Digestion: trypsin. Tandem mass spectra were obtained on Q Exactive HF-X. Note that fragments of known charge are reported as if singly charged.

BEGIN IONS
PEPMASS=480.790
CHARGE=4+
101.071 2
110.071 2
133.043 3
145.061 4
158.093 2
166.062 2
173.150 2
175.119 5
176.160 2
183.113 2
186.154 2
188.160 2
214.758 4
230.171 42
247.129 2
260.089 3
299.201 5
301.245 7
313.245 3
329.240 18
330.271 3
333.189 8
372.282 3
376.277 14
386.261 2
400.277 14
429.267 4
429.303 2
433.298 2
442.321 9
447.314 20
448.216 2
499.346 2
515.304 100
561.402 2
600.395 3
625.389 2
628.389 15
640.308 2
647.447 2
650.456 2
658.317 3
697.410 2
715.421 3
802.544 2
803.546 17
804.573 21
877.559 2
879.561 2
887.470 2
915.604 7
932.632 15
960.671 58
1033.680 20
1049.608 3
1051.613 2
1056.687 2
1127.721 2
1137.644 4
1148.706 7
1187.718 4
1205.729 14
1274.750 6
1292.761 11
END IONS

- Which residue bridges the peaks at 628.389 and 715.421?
  Subtraction gives 87.032, which matches the residue mass of serine (S) (87.032).

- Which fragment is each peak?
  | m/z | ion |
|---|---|
| 101.071 | imm(Q) |
| 145.061 | int. SG |
| 230.171 | cleaved tag |
| 260.089 | int. SGD |
| 301.245 | a_1 |
| 329.240 | b_1 |
| 372.282 | a_2 |
| 376.277 | y_1 |
| 400.277 | b_2 |
| 429.303 | y_2-H2O |
| 447.314 | y_2 |
| 515.304 | b_3 |
| 600.395 | a_4 |
| 628.389 | b_4 |
| 697.410 | b_5-H2O |
| 715.421 | b_5 |
| 804.573 | y_3 |
| 887.470 | b_7 |
| 915.604 | y_4-NH3 |
| 932.632 | y_4 |
| 1033.680 | y_5 |
| 1148.706 | y_6 |
| 1187.718 | y_7-H2O |
| 1205.729 | y_7 |
| 1274.750 | y_8-H2O |
| 1292.761 | y_8 |

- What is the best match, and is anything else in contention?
  - [TMT6plex]-VADISGDTQK[TMT6plex]AK[TMT6plex] 0.99

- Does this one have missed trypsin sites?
  Count: 1. Location: after K10.

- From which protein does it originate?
  Staphylococcal nuclease domain-containing protein 1 (SND1, Q7KZF4), residues 504 to 515.